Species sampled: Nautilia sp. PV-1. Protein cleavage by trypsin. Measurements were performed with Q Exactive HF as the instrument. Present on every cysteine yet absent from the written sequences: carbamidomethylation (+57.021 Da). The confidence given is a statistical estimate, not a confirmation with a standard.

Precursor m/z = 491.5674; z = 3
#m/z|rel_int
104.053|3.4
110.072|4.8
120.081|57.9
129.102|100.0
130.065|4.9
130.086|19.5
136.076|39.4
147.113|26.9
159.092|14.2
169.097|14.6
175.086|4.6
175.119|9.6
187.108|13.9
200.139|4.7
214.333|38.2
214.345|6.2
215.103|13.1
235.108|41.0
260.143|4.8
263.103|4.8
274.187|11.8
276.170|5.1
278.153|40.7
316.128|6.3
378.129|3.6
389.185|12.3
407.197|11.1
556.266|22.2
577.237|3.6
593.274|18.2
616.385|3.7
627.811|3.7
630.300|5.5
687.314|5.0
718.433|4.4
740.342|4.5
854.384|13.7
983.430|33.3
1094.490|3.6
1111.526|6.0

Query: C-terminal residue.
Lysine, K.

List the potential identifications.
VDFKENFWEMK
How sure: confident

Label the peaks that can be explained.
104.053,M immonium
120.081,F immonium
129.102,y(1)-18
130.086,y(1)-17
147.113,y(1)
159.092,W immonium
187.108,a(2)
215.103,b(2)
235.108,int(DF-28)
260.143,y(2)-18
263.103,int(DF)
276.170,int(FK)
278.153,y(2)
316.128,int(WE)
389.185,y(3)-18
407.197,y(3)
556.266,y(8)(2+)
577.237,int(ENFW)
593.274,y(4)
687.314,y(10)(2+)
740.342,y(5)
854.384,y(6)
983.430,y(7)
1094.490,y(8)-17
1111.526,y(8)

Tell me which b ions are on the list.
b2.